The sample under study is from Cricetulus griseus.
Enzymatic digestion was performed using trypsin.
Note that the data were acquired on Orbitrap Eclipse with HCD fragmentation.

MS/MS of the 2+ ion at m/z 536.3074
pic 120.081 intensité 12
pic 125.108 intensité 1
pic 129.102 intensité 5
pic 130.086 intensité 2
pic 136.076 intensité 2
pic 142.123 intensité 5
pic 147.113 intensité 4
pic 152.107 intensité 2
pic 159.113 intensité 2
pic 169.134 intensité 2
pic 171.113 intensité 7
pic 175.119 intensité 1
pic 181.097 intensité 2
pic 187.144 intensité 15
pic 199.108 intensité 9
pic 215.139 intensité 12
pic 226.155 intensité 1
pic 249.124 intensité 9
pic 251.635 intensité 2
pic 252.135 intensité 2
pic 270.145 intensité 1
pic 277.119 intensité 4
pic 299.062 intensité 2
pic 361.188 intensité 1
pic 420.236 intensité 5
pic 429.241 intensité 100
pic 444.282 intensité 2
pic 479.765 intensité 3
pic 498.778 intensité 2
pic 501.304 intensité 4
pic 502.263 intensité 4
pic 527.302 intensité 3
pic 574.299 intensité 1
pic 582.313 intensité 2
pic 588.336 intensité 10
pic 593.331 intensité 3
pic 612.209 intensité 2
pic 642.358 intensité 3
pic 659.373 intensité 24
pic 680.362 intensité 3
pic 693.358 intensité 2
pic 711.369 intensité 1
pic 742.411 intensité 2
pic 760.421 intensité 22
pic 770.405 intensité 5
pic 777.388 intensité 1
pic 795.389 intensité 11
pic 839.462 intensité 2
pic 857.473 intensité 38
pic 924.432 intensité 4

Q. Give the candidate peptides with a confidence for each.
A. LTPTASGPSLK (confidence 99%)

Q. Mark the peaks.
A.
129.102  y_1-H2O
130.086  y_1-NH3
147.113  y_1
171.113  internal TP-CO
181.097  internal TP-H2O
187.144  a_2
199.108  internal TP
215.139  b_2
252.135  internal PTA-H2O
270.145  internal PTA
420.236  y_9-H2O²⁺
429.241  y_9²⁺
444.282  y_4
479.765  y_10²⁺
501.304  y_5
527.302  parent-H2O²⁺
588.336  y_6
659.373  y_7
742.411  y_8-H2O
760.421  y_8
839.462  y_9-H2O
857.473  y_9

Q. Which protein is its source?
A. Microtubule-associated protein (I79_011286, G3HKQ7), residues 1063 to 1073; number of other genes with the same peptide: 2.